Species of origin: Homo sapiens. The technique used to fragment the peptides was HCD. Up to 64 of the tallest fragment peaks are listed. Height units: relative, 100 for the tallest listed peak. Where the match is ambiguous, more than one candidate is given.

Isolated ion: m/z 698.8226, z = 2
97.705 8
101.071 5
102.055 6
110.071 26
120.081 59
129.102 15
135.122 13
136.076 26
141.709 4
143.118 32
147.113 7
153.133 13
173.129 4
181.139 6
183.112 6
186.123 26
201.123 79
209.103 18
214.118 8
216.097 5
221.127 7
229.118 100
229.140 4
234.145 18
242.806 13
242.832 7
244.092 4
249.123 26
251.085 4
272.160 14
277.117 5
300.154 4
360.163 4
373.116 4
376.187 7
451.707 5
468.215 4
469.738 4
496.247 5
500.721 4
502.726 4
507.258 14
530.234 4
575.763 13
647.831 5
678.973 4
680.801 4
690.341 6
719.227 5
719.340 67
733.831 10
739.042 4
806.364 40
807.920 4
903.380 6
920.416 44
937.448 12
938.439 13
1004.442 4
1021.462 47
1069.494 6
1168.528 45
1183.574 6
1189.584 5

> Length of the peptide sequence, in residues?
12 residues long.

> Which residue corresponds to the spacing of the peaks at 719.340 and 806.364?
The residue mass of serine (S) is 87.032, which matches the gap of 87.024.

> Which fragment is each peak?
y1 at 147.11, y2 at 234.15, y4 at 507.26, y6 at 719.34, y7 at 806.36, y8 at 920.42, y9 at 1021.46, y10 at 1168.53, b2 at 229.12, b3 at 376.19, y1-H2O at 129.10, y8-NH3 at 903.38, y8-H2O^2+ at 451.71, y9-NH3 at 1004.44, y9-NH3^2+ at 502.73, y10-H2O^2+ at 575.76, a2 at 201.12, internal TN at 216.10, internal FT-CO at 221.13, internal FT at 249.12, internal EF at 277.12, internal PDC(cam) at 373.12, imm(E) at 102.06, imm(F) at 120.08

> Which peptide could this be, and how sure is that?
#1 VEFTNSPDC(cam)LSK (0.99)

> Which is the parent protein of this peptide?
Exportin-7 (XPO7, Q9UIA9), residues 35 to 46.

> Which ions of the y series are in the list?
y1, y2, y4, y6, y7, y8, y9 and y10.